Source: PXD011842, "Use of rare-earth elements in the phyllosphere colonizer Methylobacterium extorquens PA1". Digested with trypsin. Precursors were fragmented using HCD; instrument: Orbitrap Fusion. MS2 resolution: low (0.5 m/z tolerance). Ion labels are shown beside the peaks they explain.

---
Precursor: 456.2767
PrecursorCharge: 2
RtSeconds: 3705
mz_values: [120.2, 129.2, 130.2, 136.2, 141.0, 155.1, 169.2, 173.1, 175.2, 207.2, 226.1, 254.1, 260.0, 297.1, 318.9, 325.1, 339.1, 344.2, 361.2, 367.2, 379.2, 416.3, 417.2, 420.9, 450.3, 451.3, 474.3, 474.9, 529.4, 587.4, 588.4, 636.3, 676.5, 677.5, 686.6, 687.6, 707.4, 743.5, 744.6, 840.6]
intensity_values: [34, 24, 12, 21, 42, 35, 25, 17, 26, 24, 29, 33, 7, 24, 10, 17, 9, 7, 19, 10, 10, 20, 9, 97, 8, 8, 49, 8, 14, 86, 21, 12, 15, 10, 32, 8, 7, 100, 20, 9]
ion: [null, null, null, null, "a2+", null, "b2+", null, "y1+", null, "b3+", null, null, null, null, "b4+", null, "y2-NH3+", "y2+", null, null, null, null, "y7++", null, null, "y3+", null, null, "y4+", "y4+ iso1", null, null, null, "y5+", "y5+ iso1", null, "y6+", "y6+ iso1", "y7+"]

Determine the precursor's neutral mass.
Take the m/z, subtract 1.00728, multiply what remains by 2, and you get 910.539 Da.

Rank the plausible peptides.
#1 APGVLLWR (99%)

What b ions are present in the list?
b2, b3 and b4.

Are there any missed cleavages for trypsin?
Count: 0.